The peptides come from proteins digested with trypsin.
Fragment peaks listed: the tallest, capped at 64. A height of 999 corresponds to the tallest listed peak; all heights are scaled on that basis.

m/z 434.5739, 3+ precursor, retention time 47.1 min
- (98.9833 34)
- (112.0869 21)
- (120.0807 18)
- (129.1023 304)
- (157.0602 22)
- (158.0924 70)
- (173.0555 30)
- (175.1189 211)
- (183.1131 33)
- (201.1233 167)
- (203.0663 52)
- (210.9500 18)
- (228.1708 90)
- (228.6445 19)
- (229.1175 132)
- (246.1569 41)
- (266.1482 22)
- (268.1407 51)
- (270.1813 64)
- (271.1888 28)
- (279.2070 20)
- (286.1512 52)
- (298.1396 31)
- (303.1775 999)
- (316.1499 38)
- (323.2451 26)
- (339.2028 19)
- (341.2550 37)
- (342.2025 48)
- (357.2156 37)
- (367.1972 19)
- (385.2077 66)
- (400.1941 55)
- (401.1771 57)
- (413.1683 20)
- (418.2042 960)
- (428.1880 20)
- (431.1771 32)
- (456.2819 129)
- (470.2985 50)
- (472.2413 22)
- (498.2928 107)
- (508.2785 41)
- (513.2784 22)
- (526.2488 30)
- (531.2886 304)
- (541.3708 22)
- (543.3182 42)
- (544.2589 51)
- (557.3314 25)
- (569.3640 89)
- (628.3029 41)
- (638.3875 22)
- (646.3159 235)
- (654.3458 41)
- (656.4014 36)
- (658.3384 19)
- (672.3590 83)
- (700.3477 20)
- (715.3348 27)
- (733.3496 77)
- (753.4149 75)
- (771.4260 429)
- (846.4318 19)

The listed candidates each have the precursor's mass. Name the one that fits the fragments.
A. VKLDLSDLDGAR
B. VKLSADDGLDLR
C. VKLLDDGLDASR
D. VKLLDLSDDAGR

Option A: VKLDLSDLDGAR. Ion types: b and y; matched: 16 for A, 3 for B, 5 for C and 7 for D.

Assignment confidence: 98%
Fragment ions: 112.0869 (Imm-R-NH3), 158.0924 (y1-NH3), 173.0555 (internal DG), 175.1189 (y1), 183.1131 (internal LS-H2O), 201.1233 (internal LS), 203.0663 (internal SD), 228.1708 (b2), 228.6445 (b4++), 229.1175 (internal LD), 246.1569 (y2), 266.1482 (y5++), 286.1512 (y3-NH3), 298.1396 (internal DLS-H2O), 303.1775 (y3), 316.1499 (internal DLS), 323.2451 (b3-H2O), 341.2550 (b3), 342.2025 (internal LDL), 357.2156 (internal KLD), 400.1941 (y4-H2O), 401.1771 (y4-NH3), 418.2042 (y4), 431.1771 (internal DLSD), 456.2819 (b4), 470.2985 (internal KLDL), 513.2784 (y5-H2O), 531.2886 (y5), 541.3708 (a5), 569.3640 (b5), 628.3029 (y6-H2O), 638.3875 (b6-H2O), 646.3159 (y6), 656.4014 (b6), 715.3348 (y7-H2O), 733.3496 (y7), 753.4149 (b7-H2O), 771.4260 (b7), 846.4318 (y8)